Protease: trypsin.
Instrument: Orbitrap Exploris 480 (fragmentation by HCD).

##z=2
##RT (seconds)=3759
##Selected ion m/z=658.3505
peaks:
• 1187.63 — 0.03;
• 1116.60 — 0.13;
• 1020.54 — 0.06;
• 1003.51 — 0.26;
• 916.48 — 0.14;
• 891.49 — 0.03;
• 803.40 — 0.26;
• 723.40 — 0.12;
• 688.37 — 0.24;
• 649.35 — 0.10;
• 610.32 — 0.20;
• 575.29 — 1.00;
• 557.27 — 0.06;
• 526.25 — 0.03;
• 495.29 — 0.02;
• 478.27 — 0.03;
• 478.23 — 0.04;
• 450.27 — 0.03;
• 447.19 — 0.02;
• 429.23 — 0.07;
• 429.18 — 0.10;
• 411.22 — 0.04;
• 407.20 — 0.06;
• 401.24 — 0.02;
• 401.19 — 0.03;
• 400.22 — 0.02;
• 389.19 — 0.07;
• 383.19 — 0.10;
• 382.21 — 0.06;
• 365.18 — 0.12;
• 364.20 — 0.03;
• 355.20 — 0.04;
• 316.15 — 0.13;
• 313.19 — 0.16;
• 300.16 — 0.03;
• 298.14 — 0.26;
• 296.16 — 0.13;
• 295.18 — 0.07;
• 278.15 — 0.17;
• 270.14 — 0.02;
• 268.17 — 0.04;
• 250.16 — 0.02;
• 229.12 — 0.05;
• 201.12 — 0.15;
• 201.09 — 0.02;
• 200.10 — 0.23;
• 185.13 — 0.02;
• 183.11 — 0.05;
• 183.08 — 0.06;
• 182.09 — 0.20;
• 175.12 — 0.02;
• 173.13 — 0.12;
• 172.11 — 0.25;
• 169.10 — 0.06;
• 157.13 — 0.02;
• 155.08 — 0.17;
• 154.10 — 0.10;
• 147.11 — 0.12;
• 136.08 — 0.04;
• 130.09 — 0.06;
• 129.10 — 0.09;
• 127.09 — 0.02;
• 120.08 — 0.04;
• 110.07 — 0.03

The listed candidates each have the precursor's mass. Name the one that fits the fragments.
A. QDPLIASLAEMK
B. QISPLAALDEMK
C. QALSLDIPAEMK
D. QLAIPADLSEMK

Answer: C, QALSLDIPAEMK. Series b and y, matched ions: 5 for A, 4 for B, 14 for C and 6 for D.

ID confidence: almost certain, 99%
Fragment ions: y1-H2O 129.10, y1-NH3 130.09, y1 147.11, int(AL-CO) 157.13, int(PA) 169.10, a2 172.11, int(LS-CO) 173.13, b2-H2O 182.09, b2-NH3 183.08, int(LS-H2O) 183.11, int(AL) 185.13, b2 200.10, int(AE) 201.09, int(LS) 201.12, int(LD) 229.12, y2 278.15, b3-H2O 295.18, b3-NH3 296.16, int(PAE) 298.14, b3 313.19, int(SLD) 316.15, b4-H2O 382.21, b4-NH3 383.19, y3-H2O 389.19, b4 400.22, y3 407.20, int(IPAE) 411.22, int(PAEM) 429.18, int(LSLD) 429.23, y4 478.23, b5-H2O 495.29, y5-H2O 557.27, y5 575.29, b6-H2O 610.32, parent-H2O++ 649.35, y6 688.37, b7-H2O 723.40, y7 803.40, b9-H2O 891.49, y8 916.48, y9 1003.51, b10-H2O 1020.54, y10 1116.60, y11 1187.63